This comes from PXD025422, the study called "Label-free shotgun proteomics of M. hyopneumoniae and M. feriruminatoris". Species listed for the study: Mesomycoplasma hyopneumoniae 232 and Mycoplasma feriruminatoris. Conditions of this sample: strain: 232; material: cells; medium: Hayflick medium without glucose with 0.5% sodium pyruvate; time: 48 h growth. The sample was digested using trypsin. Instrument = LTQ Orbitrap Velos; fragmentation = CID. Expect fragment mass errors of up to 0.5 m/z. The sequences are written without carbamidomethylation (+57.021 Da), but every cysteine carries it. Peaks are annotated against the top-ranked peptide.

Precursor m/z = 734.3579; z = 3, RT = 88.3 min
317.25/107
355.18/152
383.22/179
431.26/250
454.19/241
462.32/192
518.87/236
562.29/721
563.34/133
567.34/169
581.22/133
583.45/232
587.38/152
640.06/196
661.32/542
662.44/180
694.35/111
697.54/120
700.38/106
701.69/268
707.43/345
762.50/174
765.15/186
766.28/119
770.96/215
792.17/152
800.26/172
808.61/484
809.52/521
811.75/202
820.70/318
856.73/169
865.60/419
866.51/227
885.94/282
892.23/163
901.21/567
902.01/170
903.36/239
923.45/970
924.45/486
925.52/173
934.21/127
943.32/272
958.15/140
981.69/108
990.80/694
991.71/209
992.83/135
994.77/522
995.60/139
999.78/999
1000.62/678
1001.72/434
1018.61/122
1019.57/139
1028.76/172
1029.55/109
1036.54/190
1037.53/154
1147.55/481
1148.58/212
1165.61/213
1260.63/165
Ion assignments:
317.25	y(3)
431.26	y(4)
562.29	y(5)
661.32	y(6)
923.45	y(8)
462.32	y(8)++
865.60	y(16)++
901.21	y(17)++
640.06	b(13)++
697.54	b(14)++
770.96	b(15)++
820.70	b(16)++
885.94	b(17)++
999.78	b(19)++
383.22	b(4)-H2O
454.19	b(5)-H2O
567.34	b(6)-H2O
1260.63	b(13)-H2O
518.87	b(11)++ or y(9)++
583.45	y(10)++ or b(12)++
808.61	y(15)++ or y(7)
1036.54	y(9) or b(11)
1147.55	b(12)-H2O or y(10)-H2O
1165.61	y(10) or b(12)
563.34	y(5) isotope
662.44	y(6) isotope
924.45	y(8) isotope
Suggested sequence: EASLAIAHGADEIDM(+15.99)VMNIGK
Match confidence: almost certain, 99%
Mods: oxidation on M15 | Precursor mass error: +0.7 ppm | Share of listed intensity explained: 53% | Bond coverage: 9 of 20 | Species: Mesomycoplasma hyopneumoniae | Measured neutral mass: 2200.052 Da | Order not fixed by the main ion series: E1-L4, I6-I13, G20-K21